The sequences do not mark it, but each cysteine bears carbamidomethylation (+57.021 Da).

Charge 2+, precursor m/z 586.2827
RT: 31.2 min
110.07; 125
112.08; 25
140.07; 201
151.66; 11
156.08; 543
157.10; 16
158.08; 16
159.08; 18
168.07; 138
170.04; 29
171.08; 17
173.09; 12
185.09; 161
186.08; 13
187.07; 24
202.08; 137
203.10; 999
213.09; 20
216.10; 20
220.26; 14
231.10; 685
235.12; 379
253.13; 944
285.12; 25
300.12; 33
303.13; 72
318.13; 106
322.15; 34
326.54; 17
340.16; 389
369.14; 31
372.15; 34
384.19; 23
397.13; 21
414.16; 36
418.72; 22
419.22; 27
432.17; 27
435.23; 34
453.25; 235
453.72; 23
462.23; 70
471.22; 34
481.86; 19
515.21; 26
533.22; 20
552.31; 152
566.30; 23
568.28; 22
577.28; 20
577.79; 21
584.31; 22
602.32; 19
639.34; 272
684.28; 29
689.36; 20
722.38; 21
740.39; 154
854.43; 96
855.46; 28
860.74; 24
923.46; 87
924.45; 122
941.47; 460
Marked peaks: 156.08 y1 +H | 253.13 y2 +P | 340.16 y3 +S | 453.25 y4 +L | 552.31 y5 +V | 639.34 y6 +S | 740.39 y7 +T | 854.43 y8 +N | 941.47 y9 +S | 231.10 b2 +TE | 318.13 b3 +S | 432.17 b4 +N | 533.22 b5 +T | 235.12 y2-H2O | 322.15 y3-H2O | 435.23 y4-H2O | 722.38 y7-H2O | 418.72 y8-H2O²⁺ | 923.46 y9-H2O | 924.45 y9-NH3 | 462.23 y9-H2O²⁺ | 213.09 b2-H2O | 300.12 b3-H2O | 414.16 b4-H2O | 515.21 b5-H2O | 203.10 a2 | 157.10 int(SP-CO) | 185.09 int(SP) | 202.08 int(SN) | 216.10 int(NT) | 285.12 int(SNT-H2O) | 303.13 int(SNT) | 110.07 imm H
Top candidate: TESNTSVLSPH
Confidence: 0.99
Modified residues: none
Chemical formula: C48H78N14O20
Monoisotopic mass: 1170.5517 Da
Neutral mass: 1170.551 Da

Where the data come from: The sample comes from Homo sapiens. Fragment ions were generated by HCD.